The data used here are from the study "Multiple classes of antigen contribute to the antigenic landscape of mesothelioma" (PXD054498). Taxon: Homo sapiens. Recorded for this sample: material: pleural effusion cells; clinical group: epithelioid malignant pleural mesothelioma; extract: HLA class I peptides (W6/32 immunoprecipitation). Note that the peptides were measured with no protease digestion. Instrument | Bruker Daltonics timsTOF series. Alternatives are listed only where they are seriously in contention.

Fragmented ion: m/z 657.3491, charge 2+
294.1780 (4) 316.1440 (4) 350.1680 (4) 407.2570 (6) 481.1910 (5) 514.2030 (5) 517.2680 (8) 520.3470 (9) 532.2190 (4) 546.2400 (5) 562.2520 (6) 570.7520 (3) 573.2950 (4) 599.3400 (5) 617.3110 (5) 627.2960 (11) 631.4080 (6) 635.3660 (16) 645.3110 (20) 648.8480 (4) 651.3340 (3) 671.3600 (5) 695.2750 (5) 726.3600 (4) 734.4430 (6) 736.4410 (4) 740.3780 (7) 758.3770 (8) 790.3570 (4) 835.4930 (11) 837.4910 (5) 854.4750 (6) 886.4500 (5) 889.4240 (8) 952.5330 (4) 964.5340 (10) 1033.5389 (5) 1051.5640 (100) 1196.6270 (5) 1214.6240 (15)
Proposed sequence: VYSETVDLIKF
Conf.: 99%
Theoretical neutral mass: 1312.6915 Da | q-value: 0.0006 | From protein: AF4/FMR2 family member 1 (AFF1, P51825) | Organism: Homo sapiens
Fragment matches: y2 at 294.1780, y3 at 407.2570, y4 at 520.3470, y5 at 635.3660, y6 at 734.4430, y7 at 835.4930, y8 at 964.5340, y9 at 1051.5640, y10 at 1214.6240, b3 at 350.1680, y9-18 at 1033.5389, y9-18^2+ at 517.2680, y10-18 at 1196.6270, b5-18 at 562.2520, b8-18 at 889.4240, precursor-17^2+ at 648.8480, int. TVD at 316.1440, int. YSET at 481.1910